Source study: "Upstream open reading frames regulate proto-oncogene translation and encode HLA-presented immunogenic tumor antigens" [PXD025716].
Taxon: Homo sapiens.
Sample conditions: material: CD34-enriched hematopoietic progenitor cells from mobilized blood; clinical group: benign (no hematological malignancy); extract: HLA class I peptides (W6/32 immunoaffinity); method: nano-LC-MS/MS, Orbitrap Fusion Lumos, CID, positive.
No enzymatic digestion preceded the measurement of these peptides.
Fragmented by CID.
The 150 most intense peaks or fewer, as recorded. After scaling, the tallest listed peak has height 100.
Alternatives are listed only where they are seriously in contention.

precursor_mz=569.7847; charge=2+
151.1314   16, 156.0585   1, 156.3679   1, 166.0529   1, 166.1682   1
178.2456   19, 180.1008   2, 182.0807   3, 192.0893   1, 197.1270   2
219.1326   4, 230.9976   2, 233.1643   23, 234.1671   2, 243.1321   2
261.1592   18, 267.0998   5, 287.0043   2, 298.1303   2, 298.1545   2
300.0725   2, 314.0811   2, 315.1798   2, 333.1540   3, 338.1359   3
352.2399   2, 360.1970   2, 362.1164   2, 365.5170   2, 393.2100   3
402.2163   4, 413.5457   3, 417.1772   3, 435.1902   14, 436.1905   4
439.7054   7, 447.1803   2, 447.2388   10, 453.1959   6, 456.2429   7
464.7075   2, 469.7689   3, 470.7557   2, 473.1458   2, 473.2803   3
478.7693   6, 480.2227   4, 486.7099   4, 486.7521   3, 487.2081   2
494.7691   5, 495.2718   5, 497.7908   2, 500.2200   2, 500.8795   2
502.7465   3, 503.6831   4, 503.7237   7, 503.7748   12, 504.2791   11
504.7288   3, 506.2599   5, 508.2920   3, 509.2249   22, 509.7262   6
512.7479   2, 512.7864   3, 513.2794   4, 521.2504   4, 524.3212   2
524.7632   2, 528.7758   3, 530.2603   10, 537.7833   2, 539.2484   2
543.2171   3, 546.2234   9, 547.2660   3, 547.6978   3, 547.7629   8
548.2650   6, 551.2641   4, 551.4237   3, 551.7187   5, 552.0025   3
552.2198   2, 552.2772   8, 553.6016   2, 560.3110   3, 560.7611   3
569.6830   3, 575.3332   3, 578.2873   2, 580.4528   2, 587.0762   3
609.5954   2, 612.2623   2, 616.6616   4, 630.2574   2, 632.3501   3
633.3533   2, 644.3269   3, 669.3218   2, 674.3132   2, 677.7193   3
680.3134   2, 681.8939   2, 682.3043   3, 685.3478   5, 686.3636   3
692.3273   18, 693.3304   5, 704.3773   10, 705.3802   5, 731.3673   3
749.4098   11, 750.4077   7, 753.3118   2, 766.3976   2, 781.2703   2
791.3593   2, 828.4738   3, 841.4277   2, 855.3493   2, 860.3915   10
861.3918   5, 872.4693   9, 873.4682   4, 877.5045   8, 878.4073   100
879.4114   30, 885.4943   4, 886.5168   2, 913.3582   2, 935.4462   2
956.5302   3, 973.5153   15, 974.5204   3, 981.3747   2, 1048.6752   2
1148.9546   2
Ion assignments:
y1: 166.0529
y2: 267.0998
y3: 338.1359
y4: 435.1902
y6: 692.3273
y7: 878.4073
y7(2+): 439.7054
b2: 261.1592
b3: 447.2388
b4: 575.3332
b5: 704.3773
b7: 872.4693
b8: 973.5153
y4-H2O: 417.1772
y5-H2O: 546.2234
y6-H2O: 674.3132
y7-H2O: 860.3915
b5-H2O: 686.3636
a2: 233.1643
p-CH4SO(2+): 537.7833
WK internal: 315.1798
a2 M+1: 234.1671
y4 M+1: 436.1905
y6 M+1: 693.3304
b5 M+1: 705.3802
y7-H2O M+1: 861.3918
b7 M+1: 873.4682
y7 M+1: 879.4114
b8 M+1: 974.5204
Proposed peptides:
  FLWKEPATM(+15.99)	firm, 99%
Modified residues: oxidation on M9
Molecular formula: C54H79N11O14S
Share of listed intensity explained: 44%
Bond coverage: 7 of 8
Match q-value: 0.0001
Source protein: Ribosome quality control complex subunit TCF25 (TCF25, Q9BQ70)
Location: 508-516
Organism: Homo sapiens
Neutral mass: 1137.555 Da
Order not fixed by the main ion series: F1-L2